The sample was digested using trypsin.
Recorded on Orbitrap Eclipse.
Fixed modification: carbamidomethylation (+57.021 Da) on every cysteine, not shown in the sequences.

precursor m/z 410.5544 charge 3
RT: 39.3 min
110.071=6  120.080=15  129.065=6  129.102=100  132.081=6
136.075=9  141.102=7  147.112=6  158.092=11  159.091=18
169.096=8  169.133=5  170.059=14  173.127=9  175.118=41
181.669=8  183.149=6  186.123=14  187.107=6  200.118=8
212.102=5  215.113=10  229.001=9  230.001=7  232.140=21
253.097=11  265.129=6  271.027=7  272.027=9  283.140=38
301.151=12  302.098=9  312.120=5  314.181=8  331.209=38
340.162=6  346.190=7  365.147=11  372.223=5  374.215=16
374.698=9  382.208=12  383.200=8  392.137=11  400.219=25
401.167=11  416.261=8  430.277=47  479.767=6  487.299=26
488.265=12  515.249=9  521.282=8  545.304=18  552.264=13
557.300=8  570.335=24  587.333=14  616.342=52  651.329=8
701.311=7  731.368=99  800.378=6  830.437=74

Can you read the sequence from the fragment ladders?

Taking the precursor at m/z 410.5544 with its charge of 3+, we get a neutral mass of 1228.641 Da.

With water plus a proton (19.018) as the starting point, the y ladder from the C-terminus reads:
y1 175.118: +156.100 = R
y2 232.140: +57.022 = G
y3 331.209: +99.069 = V
y4 430.277: +99.068 = V
y5 545.304: +115.027 = D
y6 616.342: +71.038 = A
y7 731.368: +115.026 = D
y8 830.437: +99.069 = V
From the last y ion up to MH+: 399.21 = an unresolved gap

With a proton (1.007) as the starting point, the b ladder from the N-terminus reads:
b 400.219: +399.212 = an unresolved gap
b 800.378: +400.159 = an unresolved gap

These steps get as far as [399.212]VDADVVGR, leaving the gaps open.

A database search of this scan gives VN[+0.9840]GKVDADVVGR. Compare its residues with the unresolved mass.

399.212: VN[+0.9840]GK, 399.212 by calculation
Peptide mass: 1228.641 Da (calculated).

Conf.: 0.90
Fragment annotation: y7 at 731.368 | y8 at 830.437 | y6 at 616.342 | y4 at 430.277 | y1 at 175.118 | y3 at 331.209 | b4 at 400.219 | y2 at 232.140 | y5 at 545.304 | internal GK at 186.123 | b4-18 at 382.208 | internal N[+0.9840]GK at 301.151 | internal VDAD at 401.167 | y1-17 at 158.092 | y2-17 at 215.113 | internal DAD at 302.098 | y3-17 at 314.181 | y9^2 at 479.767 | a2 at 187.107 | b8 at 800.378 | a4 at 372.223